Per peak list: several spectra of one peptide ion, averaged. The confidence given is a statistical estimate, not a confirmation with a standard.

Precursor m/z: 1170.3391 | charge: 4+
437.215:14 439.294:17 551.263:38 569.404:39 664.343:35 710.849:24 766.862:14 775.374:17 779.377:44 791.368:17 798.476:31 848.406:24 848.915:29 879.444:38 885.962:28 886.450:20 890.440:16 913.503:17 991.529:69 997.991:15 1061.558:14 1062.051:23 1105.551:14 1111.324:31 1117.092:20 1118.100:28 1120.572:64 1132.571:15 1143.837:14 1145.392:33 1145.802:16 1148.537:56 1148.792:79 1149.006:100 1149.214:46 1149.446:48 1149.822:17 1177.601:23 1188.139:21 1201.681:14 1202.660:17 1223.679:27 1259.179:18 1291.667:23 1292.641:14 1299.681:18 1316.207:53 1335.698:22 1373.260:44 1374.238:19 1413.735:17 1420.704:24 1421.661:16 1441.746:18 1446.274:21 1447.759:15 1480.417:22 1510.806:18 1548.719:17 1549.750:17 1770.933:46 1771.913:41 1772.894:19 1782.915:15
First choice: LGEHNIDVLEGNEQFIN(deam)AAKIITHPNFN(deam)GNTLDN(deam)DIMLIKLS (10%); or LGEHNIDVLEGNEQFIN(deam)AAKIITHPNFN(deam)GN(deam)TLDNDIMLIKLS (10%); or LGEHNIDVLEGN(deam)EQFINAAKIITHPNFN(deam)GNTLDN(deam)DIMLIKLS (10%); or LGEHNIDVLEGN(deam)EQFINAAKIITHPNFN(deam)GN(deam)TLDNDIMLIKLS (10%)
These differ only in where the modification sits.
Marked peaks (top candidate):
mz,ion
437.215,b4
551.263,b5
664.343,b6
710.849,b13 2+
779.377,b7
848.406,b15 2+
848.915,b15 2+ 13C
991.529,b9
997.991,b18 2+
1120.572,b10
1177.601,b11
1291.667,b12
1420.704,b13
1548.719,b14
1770.933,y32-H2O 2+

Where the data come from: Sample species: Escherichia coli. Ion dissociation was performed by HCD.